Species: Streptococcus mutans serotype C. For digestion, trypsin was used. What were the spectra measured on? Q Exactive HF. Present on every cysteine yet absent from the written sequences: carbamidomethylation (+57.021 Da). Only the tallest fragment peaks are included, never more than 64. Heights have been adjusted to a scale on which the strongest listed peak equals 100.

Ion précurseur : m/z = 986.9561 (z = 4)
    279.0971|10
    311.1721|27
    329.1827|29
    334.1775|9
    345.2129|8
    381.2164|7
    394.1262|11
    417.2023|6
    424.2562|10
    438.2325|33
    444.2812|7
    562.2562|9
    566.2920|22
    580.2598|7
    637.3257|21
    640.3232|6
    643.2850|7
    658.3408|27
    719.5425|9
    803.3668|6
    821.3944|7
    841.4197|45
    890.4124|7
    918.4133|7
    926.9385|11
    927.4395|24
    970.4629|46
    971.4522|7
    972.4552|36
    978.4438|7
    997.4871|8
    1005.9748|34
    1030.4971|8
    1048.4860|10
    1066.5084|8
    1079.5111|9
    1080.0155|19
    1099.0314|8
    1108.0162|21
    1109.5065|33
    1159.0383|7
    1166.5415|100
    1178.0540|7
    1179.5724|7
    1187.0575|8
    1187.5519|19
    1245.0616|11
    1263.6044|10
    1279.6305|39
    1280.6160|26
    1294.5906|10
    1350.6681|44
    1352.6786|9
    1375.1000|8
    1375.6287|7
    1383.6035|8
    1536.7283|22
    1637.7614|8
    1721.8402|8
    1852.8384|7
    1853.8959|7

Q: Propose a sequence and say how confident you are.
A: IQSITDYSSAIDYDGTGFASGGTTWAIGHMGFAQGFSK
ID confidence: 99%

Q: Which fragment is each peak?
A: y11 = 1166.54; y19++ = 970.46; y8 = 841.42; y13 = 1350.67; y12 = 1279.63; y9 = 972.46; y20++ = 1005.97; y4 = 438.23; y10 = 1109.51; b3 = 329.18; b3-H2O = 311.17; b6 = 658.34; y18++ isotope = 927.44; y5 = 566.29; y14 = 1536.73; y6 = 637.33; y22++ = 1108.02; y21++ isotope = 1080.02; y24++ isotope = 1187.55; y18++ = 926.94; int. DYD = 394.13; int. DY = 279.10; b12 = 1294.59; b10-H2O = 1048.49; b4-H2O = 424.26; y21++ = 1079.51; b10 = 1066.51; y22-H2O++ = 1099.03; y15 = 1637.76; y27++ = 1383.60; y27-NH3++ = 1375.10; y16-NH3 = 1721.84; y24++ = 1187.06; b9-NH3 = 978.44; b7 = 821.39; b11 = 1179.57; y24-H2O++ = 1178.05; b8-H2O = 890.41; y18-NH3++ = 918.41; y3 = 381.22; y12++ = 640.32

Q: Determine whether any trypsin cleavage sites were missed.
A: It has none.

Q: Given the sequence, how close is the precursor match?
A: Using the theoretical m/z of 986.9573, one obtains an error of -1.2 ppm.

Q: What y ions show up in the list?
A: y3, y4, y5, y6, y8, y9, y10, y11, y12, y13, y14, y15, y18, y19, y20, y21, y22, y24 and y27.